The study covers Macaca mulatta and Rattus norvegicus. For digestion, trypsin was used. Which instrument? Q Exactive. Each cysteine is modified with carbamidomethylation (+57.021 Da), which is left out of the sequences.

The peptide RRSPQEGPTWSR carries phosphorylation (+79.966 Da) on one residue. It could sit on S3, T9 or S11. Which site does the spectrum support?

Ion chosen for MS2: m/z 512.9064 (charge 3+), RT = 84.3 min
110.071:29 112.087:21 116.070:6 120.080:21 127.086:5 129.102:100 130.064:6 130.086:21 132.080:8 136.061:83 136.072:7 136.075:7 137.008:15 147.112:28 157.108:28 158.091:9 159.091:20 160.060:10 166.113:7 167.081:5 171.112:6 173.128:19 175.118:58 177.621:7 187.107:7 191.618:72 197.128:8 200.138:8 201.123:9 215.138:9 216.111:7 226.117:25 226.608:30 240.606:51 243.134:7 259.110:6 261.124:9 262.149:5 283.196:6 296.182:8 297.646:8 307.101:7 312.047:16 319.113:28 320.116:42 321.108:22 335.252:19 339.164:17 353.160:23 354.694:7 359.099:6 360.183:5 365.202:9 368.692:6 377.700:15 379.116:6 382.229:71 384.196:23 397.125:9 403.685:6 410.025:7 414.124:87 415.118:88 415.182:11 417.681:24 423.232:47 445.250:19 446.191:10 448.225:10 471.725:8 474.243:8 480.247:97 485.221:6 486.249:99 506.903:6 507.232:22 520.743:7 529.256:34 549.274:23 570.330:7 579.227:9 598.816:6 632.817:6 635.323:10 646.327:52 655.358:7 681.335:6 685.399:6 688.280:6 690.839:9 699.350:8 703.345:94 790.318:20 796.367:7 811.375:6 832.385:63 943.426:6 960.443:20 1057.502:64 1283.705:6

The modification lies on S3, hence RRS[Phospho]PQEGPTWSR. S3 fits y6 at 703.345, y7 at 832.385 and y9 at 1057.502; the alternative, T9, fails to. The fragment evidence, y6 at 703.345, y7 at 832.385 and y9 at 1057.502, agrees with S3 but not with S11.

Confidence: 99%
Marked peaks:
* 112.087 = R-NH3 immonium
* 157.108 = b2++
* 158.091 = y1-NH3
* 159.091 = W immonium
* 175.118 = y1
* 191.618 = b3-H3PO4++
* 226.117 = internal-PQ
* 240.606 = b3++
* 262.149 = y2
* 296.182 = b2-NH3
* 353.160 = b5++
* 368.692 = b6-H3PO4++
* 382.229 = b3-H3PO4
* 417.681 = b6++
* 446.191 = b7++
* 448.225 = y3
* 471.725 = y8-H2O++
* 480.247 = prec-H3PO4+++
* 506.903 = prec-H2O+++
* 507.232 = prec-NH3+++
* 520.743 = y9-NH3++
* 529.256 = y9++
* 549.274 = y4
* 632.817 = b11-H3PO4++
* 646.327 = y5
* 688.280 = b5-NH3
* 703.345 = y6
* 832.385 = y7
* 943.426 = y8-NH3
* 960.443 = y8
* 1057.502 = y9